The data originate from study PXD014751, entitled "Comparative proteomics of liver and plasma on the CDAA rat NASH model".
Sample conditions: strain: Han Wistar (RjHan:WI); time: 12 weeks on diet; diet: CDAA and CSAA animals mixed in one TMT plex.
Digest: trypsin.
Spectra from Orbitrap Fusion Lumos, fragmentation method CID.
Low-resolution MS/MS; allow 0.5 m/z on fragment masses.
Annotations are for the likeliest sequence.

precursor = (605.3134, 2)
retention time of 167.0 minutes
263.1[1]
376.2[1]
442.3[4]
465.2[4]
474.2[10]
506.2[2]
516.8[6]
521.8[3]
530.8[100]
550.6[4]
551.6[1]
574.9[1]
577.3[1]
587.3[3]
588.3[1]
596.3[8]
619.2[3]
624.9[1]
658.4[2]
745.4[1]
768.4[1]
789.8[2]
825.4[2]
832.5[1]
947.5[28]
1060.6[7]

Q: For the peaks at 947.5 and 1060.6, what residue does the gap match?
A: The difference is 113.1, which corresponds to leucine or isoleucine (L/I), residue mass 113.1.

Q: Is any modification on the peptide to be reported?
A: Yes. Modification entry: a TMT 6/10/11-plex tag on the N-terminus.

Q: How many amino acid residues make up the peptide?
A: It has 9 residues.

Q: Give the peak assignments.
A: y(2)+ +IM (263.1) | y(4)+ +SD (465.2) | b(2)+ +[+229.1629]-LV (442.3) | b(4)+ +SE (658.4) | b(6)+ +SS (832.5) | b(7)+ +D (947.5) | b(7)++ (474.2) | b(8)+ +I (1060.6) | p-H2O++ (596.3)

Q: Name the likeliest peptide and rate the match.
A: [+229.1629]-LVSESSDIM
How sure: firm, 99%

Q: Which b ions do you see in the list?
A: b2, b4, b6, b7 and b8.

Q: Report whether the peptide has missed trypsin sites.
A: No missed cleavages.

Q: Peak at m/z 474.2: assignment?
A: That's b(7)++ at m/z 474.2, in other words the first 7 residues (LVSESSD), charge 2+.

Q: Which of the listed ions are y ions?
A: y2 and y4.